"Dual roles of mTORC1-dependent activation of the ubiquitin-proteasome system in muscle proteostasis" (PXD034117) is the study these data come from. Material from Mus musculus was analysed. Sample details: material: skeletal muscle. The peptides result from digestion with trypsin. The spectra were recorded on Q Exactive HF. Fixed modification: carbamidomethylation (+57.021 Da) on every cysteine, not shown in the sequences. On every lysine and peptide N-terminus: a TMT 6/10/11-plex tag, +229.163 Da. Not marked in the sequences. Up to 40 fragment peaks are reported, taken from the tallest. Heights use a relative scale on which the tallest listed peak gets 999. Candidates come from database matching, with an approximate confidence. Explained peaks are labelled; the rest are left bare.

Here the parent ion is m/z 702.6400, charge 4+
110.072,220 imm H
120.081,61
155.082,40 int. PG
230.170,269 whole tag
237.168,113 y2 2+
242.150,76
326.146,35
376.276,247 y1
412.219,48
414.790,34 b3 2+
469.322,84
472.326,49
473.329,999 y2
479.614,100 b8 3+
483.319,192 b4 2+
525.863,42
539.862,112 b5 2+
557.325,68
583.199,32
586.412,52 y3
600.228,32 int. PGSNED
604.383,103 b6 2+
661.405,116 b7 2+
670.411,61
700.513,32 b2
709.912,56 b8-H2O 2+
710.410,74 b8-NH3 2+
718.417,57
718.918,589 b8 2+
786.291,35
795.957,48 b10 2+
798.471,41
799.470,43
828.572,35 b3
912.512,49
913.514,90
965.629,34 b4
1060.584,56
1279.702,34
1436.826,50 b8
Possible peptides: {"IKQHLENDPGSNEDADIPK": 0.99}
Mods: only the fixed ones | Calculated mass: 2806.5070 Da | Precursor error: +8.5 ppm | Explained intensity: 79% | Cleavages seen: 11 of 18 | Protein: Thioredoxin-like protein 1 (Txnl1, Q8CDN6) | Residues: 103-121 | Protein's organism: Mus musculus | Observed mass: 2806.531 Da | Stretches of unproven order: I1-K2, P9-G10, S11-D16